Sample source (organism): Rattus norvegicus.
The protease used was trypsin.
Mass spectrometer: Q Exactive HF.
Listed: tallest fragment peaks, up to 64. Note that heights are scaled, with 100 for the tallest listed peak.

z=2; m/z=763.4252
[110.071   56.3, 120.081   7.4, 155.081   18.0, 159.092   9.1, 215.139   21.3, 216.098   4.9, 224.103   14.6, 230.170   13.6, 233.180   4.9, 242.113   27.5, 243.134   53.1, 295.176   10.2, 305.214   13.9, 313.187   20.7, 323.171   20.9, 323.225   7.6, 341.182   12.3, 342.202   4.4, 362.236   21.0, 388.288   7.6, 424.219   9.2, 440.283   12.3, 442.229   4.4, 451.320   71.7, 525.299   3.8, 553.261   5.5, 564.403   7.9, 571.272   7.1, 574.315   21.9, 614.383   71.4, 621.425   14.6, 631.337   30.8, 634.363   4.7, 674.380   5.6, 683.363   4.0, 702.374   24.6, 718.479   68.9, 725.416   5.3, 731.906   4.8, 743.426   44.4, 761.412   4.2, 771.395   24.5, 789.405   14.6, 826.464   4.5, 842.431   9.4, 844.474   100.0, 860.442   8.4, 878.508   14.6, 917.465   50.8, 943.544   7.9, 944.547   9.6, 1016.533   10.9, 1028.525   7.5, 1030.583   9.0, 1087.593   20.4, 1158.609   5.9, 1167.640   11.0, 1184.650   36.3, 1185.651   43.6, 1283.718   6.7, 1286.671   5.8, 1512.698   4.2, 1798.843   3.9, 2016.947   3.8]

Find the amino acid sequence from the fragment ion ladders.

The 2+ precursor at m/z 763.4252 corresponds to a neutral mass of 1524.836 Da.

y series, C-terminal residue first, counted from water plus a proton (19.018):
y1 451.320: +432.302 = K(+304.21)
y2 614.383: +163.063 = Y
y3 743.426: +129.043 = E
y4 844.474: +101.048 = T
y5 943.544: +99.070 = V
y6 1030.583: +87.039 = S
y7 1087.593: +57.010 = G
y8 1184.650: +97.057 = P
y9 1283.718: +99.068 = V
Last y ion to whole peptide (MH+): 242.13 = perhaps E + L/I (order unknown)

b series, N-terminal end first, starting from the mass of a proton (1.007):
b2 243.134: +242.127 = perhaps E + L/I (order unknown)
b3 342.202: +99.068 = V

Putting the steps together: (242.127 Da)VPGSVTEYK[TMTpro]. This is not a full sequence.

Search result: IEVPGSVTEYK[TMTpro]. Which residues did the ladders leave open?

The gap of 242.127 is IE, calculated 242.127.
Whole peptide: calculated 1524.836 Da, measured 1524.836.

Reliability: confident, 99%
Matched peaks:
215.14  a2
224.10  int(PGS-H2O)
242.11  int(PGS)
243.13  b2
305.21  tag ion
341.18  int(VPGS)
342.20  b3
442.23  int(PGSVT)
451.32  y1
571.27  int(PGSVTE)
614.38  y2
725.42  y3-H2O
743.43  y3
826.46  y4-H2O
844.47  y4
943.54  y5
1030.58  y6
1087.59  y7
1184.65  y8
1185.65  y8 isotope
1283.72  y9